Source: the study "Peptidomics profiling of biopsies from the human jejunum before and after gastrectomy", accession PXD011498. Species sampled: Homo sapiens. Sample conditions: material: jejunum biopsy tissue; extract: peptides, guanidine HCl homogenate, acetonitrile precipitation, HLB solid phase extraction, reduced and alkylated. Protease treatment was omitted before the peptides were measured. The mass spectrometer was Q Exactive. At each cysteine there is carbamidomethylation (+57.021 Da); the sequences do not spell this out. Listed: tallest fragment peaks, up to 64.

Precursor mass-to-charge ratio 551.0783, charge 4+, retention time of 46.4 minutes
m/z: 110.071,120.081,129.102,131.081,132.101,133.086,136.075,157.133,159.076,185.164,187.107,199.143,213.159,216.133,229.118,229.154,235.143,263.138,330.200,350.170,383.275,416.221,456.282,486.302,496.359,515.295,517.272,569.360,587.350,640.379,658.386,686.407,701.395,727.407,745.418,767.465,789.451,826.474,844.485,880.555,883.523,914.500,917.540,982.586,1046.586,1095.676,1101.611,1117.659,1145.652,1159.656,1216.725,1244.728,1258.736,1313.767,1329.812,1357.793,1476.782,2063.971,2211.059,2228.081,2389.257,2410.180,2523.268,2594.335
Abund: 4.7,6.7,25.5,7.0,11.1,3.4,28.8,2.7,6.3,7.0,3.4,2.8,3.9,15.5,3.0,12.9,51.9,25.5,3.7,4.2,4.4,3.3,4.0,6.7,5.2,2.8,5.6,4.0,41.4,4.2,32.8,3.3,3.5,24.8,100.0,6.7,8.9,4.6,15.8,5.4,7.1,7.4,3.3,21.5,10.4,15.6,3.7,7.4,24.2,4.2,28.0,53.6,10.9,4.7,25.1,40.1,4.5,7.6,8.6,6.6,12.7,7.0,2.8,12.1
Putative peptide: YVSKPTLKEVVIVSATRTPI [99%]
Mods: none | Chemical formula: C101H173N25O29 | Theoretical neutral mass: 2200.2831 Da | Share of listed intensity explained: 74% | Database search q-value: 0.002 | From protein: Acetyl-CoA acetyltransferase, mitochondrial (ACAT1, P24752) | Position in protein: 33-52 | Species: Homo sapiens | Precursor neutral mass: 2200.284 Da | Residues whose order the peaks leave open: Y1-V2, K4-L7
Labelled peaks: y1 132.101; y2 229.154; y3 330.200; y4 486.302; y5 587.350; y6 658.386; y7 745.418; y8 844.485; b2 263.138; b3 350.170; b7 789.451; b8 917.540; b9 1046.586; b10 1145.652; b11 1244.728; b12 1357.793; y6-18 640.379; y7-18 727.407; y8-18 826.474; a2 235.143; a10 1117.659; a11 1216.725; a12 1329.812; int. SA-28 131.081; int. SA 159.076; int. VI-28 185.164; int. VS 187.107; int. VV 199.143; int. VI 213.159; int. SK 216.133; int. EV 229.118; int. SATR 416.221; int. KEVV 456.282; imm(Y) 136.075